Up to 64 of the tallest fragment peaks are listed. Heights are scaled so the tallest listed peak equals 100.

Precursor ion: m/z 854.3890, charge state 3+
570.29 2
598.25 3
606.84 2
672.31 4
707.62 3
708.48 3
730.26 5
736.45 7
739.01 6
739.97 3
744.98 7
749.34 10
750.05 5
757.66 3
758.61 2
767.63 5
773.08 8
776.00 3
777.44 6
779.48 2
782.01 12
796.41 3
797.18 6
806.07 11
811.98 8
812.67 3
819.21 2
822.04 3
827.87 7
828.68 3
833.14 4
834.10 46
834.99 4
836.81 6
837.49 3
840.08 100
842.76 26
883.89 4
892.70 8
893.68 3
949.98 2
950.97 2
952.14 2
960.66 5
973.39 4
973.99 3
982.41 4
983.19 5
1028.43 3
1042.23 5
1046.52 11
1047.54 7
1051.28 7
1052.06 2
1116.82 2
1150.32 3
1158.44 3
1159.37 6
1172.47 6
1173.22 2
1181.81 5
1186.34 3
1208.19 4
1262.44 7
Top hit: none found

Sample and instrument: Organism(s): Trypanosoma brucei. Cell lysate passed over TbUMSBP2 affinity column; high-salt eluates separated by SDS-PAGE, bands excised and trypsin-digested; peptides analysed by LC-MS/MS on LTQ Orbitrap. Proteolysis: trypsin. Spectra from LTQ Orbitrap, fragmentation method CID. Fragments were measured at unit resolution, so match them within 0.5 m/z.